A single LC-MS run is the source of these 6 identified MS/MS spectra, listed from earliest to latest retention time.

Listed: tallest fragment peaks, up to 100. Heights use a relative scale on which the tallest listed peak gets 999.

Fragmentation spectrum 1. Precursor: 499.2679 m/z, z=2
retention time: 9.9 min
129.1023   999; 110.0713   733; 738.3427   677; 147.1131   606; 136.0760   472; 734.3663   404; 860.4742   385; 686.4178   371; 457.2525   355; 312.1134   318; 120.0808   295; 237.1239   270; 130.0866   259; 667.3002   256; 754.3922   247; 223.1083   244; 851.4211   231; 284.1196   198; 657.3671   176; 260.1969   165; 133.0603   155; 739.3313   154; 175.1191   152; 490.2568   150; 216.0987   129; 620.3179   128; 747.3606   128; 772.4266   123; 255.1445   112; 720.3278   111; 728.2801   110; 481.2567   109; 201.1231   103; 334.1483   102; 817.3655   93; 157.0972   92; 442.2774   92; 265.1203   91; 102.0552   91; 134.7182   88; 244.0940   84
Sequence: HC[+71.0371]INGAALK
Confidence in the match: probable, 90%
Assignments: y1 (147.1131), y2 (260.1969), y7 (686.4178), y8 (860.4742), b2 (312.1134), b6 (667.3002), b6(2+) (334.1483), b7 (738.3427), b8 (851.4211), y1-H2O (129.1023), y1-NH3 (130.0866), b7-H2O (720.3278), a2 (284.1196), prec-H2O(2+) (490.2568), imm(H) (110.0713)

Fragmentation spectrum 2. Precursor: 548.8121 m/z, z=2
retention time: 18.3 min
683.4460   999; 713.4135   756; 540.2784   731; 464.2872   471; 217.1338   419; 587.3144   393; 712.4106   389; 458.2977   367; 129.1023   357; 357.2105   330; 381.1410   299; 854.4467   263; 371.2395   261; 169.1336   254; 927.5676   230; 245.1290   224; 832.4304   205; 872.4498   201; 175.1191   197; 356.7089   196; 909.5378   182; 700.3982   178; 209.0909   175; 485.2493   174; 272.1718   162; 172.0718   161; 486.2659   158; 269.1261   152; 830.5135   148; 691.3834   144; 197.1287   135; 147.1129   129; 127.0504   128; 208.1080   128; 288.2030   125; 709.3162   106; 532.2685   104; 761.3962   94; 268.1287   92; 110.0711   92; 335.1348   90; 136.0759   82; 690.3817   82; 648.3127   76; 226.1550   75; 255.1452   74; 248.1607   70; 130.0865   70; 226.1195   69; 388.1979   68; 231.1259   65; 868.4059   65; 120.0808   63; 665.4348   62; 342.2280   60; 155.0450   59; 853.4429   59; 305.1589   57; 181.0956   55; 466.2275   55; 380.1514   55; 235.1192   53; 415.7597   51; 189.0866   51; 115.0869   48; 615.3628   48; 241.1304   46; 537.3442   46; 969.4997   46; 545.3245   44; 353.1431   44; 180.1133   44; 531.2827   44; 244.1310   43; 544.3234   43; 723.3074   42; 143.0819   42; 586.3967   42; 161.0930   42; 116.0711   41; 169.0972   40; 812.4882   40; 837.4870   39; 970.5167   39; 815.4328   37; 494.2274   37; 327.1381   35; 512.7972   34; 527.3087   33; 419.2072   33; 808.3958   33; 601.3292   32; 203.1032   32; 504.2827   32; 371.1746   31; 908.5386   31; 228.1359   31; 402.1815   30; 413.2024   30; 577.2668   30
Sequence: STPVPAAANIR
Confidence in the match: probable, 90%
Modifications: none; Theoretical neutral mass: 1095.6037 Da; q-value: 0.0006
Assignments: y1 (175.1191), y2 (288.2030), y5 (544.3234), y6 (615.3628), y7 (712.4106), y7(2+) (356.7089), y9 (908.5386), b2 (189.0866), b3-H2O (268.1287), a2 (161.0930)
Likely co-fragmented peptide: QPGDITDVPR (2+, m/z 549.28): b2 (226.1195), y2 (272.1718), y3 (371.2395), y4 (486.2659), y5 (587.3144), y6 (700.3982), y8 (872.4498), y9 (969.4997)

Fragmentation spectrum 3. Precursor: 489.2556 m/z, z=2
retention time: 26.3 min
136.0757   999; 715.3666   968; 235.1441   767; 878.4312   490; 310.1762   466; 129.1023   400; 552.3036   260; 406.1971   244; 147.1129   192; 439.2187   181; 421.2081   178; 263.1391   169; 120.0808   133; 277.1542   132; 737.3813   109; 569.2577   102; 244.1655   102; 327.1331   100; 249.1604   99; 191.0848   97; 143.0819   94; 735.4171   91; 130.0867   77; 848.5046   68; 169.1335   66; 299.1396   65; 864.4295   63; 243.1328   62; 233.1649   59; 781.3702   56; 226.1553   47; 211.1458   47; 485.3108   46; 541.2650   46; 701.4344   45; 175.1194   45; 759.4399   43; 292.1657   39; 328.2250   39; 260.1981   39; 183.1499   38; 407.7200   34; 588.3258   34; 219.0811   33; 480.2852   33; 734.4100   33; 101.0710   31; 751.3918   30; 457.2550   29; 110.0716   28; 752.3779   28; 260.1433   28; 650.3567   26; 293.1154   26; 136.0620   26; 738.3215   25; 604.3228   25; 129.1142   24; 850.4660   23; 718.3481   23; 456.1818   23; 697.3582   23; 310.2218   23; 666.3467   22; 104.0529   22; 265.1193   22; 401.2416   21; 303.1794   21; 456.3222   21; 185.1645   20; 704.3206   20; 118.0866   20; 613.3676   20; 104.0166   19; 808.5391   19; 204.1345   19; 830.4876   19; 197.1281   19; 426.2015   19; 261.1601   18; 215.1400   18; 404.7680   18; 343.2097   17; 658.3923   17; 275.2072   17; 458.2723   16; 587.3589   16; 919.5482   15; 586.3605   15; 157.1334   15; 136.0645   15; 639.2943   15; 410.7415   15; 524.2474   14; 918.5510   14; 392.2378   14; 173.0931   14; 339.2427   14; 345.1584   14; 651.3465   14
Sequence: VYYLEYK
Confidence in the match: secure, 99%
Modifications: none; Theoretical neutral mass: 976.4906 Da; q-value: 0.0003
Assignments: y1 (147.1129), y2 (310.1762), y3 (439.2187), y4 (552.3036), y5 (715.3666), y6 (878.4312), b2 (263.1391), b3 (426.2015), y1-H2O (129.1023), y1-NH3 (130.0867), y2-H2O (292.1657), y3-H2O (421.2081), y5-H2O (697.3582), a2 (235.1441), int LE-CO (215.1400), int LE (243.1328), int YL-CO (249.1604), int EY-CO (265.1193), int YL (277.1542), int EY (293.1154), int YY-CO (299.1396), int YY (327.1331), int YLE (406.1971), int YYLE (569.2577), imm(Y) (136.0757)

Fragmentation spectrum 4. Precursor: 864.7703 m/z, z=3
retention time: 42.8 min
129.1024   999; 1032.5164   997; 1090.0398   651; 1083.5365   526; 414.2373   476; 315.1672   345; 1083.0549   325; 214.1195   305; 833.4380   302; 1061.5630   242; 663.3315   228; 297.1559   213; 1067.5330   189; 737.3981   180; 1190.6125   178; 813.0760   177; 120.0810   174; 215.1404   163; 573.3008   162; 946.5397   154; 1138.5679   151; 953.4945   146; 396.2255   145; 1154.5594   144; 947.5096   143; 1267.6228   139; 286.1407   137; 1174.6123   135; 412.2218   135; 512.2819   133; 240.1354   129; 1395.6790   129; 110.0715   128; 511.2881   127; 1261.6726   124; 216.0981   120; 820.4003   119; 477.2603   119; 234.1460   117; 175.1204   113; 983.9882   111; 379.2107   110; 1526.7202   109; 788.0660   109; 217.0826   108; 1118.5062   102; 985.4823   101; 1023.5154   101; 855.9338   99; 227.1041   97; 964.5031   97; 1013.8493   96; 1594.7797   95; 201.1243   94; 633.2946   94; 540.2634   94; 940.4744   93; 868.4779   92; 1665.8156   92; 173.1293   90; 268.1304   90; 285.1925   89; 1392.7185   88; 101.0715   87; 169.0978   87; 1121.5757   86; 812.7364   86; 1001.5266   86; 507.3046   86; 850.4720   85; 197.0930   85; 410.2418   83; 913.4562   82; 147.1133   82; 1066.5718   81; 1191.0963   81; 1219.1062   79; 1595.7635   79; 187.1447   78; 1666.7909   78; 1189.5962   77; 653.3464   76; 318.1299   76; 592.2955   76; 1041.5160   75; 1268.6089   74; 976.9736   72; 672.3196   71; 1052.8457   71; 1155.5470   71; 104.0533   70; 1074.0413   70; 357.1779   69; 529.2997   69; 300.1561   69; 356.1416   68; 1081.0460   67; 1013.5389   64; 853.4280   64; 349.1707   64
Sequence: VNTLTPSTIASDMSIDLGIADKDSK
Confidence in the match: probable, 90%
Modifications: none; Theoretical neutral mass: 2591.3000 Da; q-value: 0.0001
Assignments: y1 (147.1133), y2 (234.1460), y3 (349.1707), y5 (592.2955), y6 (663.3315), y8 (833.4380), y10 (1061.5630), y12 (1261.6726), y13 (1392.7185), y15 (1594.7797), y16 (1665.8156), y18(2+) (940.4744), y19(2+) (983.9882), y20(2+) (1032.5164), y21(2+) (1083.0549), b2 (214.1195), b3 (315.1672), b5 (529.2997), y1-H2O (129.1024), y20-H2O(2+) (1023.5154), y21-H2O(2+) (1074.0413), b2-NH3 (197.0930), b3-H2O (297.1559), b4-H2O (410.2418), b5-H2O (511.2881), int TPS-H2O (268.1304), int TPS (286.1407), int IAD (300.1561), int GIAD (357.1779), imm(M) (104.0533)

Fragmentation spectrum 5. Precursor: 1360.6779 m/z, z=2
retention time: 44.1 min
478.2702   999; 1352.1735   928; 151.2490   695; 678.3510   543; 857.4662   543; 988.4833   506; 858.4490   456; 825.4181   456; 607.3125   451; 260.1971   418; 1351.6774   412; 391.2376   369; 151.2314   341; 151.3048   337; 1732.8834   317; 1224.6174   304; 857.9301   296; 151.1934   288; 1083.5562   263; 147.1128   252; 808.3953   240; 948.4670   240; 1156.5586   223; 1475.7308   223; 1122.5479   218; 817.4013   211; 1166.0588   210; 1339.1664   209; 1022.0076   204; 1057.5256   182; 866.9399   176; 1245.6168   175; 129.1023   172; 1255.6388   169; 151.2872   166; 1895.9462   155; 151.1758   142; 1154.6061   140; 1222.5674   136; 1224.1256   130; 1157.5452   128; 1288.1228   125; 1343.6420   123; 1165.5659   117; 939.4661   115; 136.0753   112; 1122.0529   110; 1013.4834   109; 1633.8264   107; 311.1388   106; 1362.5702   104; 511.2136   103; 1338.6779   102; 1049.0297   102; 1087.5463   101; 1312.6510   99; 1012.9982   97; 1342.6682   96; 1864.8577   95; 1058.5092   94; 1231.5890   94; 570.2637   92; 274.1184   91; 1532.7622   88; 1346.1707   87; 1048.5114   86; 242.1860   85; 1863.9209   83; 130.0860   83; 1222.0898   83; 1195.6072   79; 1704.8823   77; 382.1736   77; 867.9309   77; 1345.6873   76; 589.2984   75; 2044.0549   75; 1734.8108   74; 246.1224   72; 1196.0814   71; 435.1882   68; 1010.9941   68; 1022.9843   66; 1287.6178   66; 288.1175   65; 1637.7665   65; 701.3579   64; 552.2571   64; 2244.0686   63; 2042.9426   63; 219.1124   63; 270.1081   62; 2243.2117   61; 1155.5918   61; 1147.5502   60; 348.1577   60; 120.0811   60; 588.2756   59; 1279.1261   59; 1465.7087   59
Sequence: SWGGSLIRPEATGYGTVYFAESMLK
Confidence in the match: secure, 99%
Modifications: none; Theoretical neutral mass: 2719.3316 Da; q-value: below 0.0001
Assignments: y1 (147.1128), y2 (260.1971), y3 (391.2376), y4 (478.2702), y5 (607.3125), y6 (678.3510), y7 (825.4181), y8 (988.4833), y9 (1087.5463), y11 (1245.6168), y13 (1465.7087), y15 (1637.7665), y22(2+) (1195.6072), y23(2+) (1224.1256), b2 (274.1184), b6 (588.2756), b7 (701.3579), b8 (857.4662), b10 (1083.5562), b11 (1154.6061), b12 (1255.6388), b13 (1312.6510), b14 (1475.7308), b15 (1532.7622), b16 (1633.8264), b16(2+) (817.4013), b17 (1732.8834), b17(2+) (866.9399), b18 (1895.9462), b18(2+) (948.4670), b19(2+) (1022.0076), b20(2+) (1057.5256), b21(2+) (1122.0529), b22(2+) (1165.5659), b24(2+) (1287.6178), y1-H2O (129.1023), y1-NH3 (130.0860), y2-H2O (242.1860), y5-H2O (589.2984), y7-NH3 (808.3953), y19-NH3(2+) (1058.5092), b6-H2O (570.2637), b17-H2O(2+) (857.9301), b18-H2O(2+) (939.4661), b19-H2O(2+) (1012.9982), b19-NH3(2+) (1013.4834), b20-H2O(2+) (1048.5114), b22-H2O(2+) (1156.5586), b23-H2O(2+) (1222.0898), b23-NH3(2+) (1222.5674), b24-NH3(2+) (1279.1261), a2 (246.1224), a17 (1704.8823), prec-H2O(2+) (1351.6774), prec-NH3(2+) (1352.1735), int FA (219.1124), int AES-H2O (270.1081), int AES (288.1175), int YF (311.1388), int FAE (348.1577), int YFA (382.1736), int FAES (435.1882), imm(F) (120.0811), imm(Y) (136.0753), b21(2+) isotope (1122.5479), b22(2+) isotope (1166.0588), y23(2+) isotope (1224.6174), b24(2+) isotope (1288.1228)

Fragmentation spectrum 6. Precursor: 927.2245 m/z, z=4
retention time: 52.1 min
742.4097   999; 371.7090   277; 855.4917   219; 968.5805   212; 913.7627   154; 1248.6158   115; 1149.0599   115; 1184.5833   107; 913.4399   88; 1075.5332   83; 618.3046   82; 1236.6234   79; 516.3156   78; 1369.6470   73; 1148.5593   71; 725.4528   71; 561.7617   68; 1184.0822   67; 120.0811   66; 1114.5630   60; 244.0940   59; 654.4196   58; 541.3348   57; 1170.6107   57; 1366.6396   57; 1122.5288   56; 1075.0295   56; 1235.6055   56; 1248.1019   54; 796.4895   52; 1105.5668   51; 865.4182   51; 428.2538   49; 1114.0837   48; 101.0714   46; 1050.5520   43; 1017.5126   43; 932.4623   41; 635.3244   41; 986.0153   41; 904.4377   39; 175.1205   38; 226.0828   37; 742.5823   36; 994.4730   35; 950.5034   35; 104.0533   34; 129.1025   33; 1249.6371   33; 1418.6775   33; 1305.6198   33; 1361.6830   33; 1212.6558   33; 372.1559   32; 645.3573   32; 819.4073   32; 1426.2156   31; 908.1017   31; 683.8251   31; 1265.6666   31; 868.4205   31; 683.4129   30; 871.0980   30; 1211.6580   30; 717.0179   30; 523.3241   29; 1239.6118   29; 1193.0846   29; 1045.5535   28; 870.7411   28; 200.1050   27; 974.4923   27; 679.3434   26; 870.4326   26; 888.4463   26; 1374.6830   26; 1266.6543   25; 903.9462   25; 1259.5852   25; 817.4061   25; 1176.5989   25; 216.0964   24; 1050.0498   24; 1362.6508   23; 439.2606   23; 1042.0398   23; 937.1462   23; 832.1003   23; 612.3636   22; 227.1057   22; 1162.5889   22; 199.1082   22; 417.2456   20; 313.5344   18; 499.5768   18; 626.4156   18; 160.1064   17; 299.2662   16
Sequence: MDFKLTEEQLMIQQAARDFAQNELLPEVIER
Confidence in the match: secure, 99%
Modifications: none; Theoretical neutral mass: 3704.8542 Da; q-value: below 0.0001
Assignments: y1 (175.1205), y3 (417.2456), y4 (516.3156), y5 (645.3573), y6 (742.4097), y6(2+) (371.7090), y7 (855.4917), y7(2+) (428.2538), y8 (968.5805), y10 (1211.6580), y16(2+) (950.5034), y17(2+) (986.0153), y18(2+) (1050.0498), y19(2+) (1114.0837), y20(2+) (1170.6107), b5 (635.3244), b7 (865.4182), b8 (994.4730), b9 (1122.5288), b9(2+) (561.7617), b10 (1235.6055), b10(2+) (618.3046), b11 (1366.6396), b11(2+) (683.8251), b14(2+) (868.4205), b15(2+) (903.9462), b17(2+) (1017.5126), b18(2+) (1075.0295), b18(3+) (717.0179), b19(2+) (1148.5593), b20(2+) (1184.0822), b21(2+) (1248.1019), b22(3+) (870.4326), b23(2+) (1369.6470), b23(3+) (913.4399), b24(2+) (1426.2156), y19-NH3(2+) (1105.5668), b21-NH3(2+) (1239.6118), int PE-CO (199.1082), int QA (200.1050), int NE-CO (216.0964), int NE-H2O (226.0828), int PE (227.1057), int NE (244.0940), imm(Q) (101.0714), imm(M) (104.0533), imm(F) (120.0811), y18(2+) isotope (1050.5520), b18(2+) isotope (1075.5332), b19(2+) isotope (1149.0599), b20(2+) isotope (1184.5833), y10 isotope (1212.6558)

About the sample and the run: Organisms in this study: Cellulophaga lytica and Pseudosulfitobacter pseudonitzschiae. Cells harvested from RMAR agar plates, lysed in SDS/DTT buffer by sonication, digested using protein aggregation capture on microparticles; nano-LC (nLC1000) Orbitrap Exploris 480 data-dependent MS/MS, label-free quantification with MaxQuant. Experimental condition: material: cells from agar colonies; medium: RMAR agar (1.2% agar). Peptides were generated by digestion with trypsin. The peptide ions were fragmented by HCD; the mass spectrometer was Orbitrap Exploris 480.